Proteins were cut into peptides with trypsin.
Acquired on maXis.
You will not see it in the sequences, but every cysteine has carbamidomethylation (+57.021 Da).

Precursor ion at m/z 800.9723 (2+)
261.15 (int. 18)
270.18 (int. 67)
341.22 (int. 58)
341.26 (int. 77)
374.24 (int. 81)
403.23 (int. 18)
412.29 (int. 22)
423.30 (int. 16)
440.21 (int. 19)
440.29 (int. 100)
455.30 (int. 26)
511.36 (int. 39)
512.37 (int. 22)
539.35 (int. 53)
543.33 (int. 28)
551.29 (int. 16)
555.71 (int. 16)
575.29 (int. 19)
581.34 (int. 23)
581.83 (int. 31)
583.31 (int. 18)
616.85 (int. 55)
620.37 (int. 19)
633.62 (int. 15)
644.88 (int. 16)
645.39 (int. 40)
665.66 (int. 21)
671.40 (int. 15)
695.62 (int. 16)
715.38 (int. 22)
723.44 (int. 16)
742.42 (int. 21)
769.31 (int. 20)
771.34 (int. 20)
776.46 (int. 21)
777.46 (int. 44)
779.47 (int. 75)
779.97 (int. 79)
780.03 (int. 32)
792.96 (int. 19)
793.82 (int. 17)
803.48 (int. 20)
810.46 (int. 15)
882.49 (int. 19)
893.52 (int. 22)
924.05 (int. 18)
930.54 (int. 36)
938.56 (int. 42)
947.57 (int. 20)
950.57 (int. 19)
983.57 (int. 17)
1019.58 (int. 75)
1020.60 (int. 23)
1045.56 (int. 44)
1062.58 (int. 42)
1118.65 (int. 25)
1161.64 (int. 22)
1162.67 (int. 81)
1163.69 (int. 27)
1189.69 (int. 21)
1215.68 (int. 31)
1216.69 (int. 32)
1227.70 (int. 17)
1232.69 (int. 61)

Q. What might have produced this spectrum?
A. VGLVAVDK(+43.01)GVFVLNK (0.90)

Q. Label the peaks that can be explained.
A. 374.24 y(3); 620.37 y(5); 776.46 y(7); 947.57 y(8); 1062.58 y(9); 1161.64 y(10); 581.34 y(10)^2; 1232.69 y(11); 616.85 y(11)^2; 270.18 b(3); 440.29 b(5); 539.35 b(6); 882.49 b(9); 1227.70 b(12); 930.54 y(8)-17; 1045.56 y(9)-17; 1215.68 y(11)-17; 742.42 y(14)-18^2; 412.29 a(5); 341.22 int(GLVA); 403.23 int(GVFV); 1216.69 y(11)-17 13C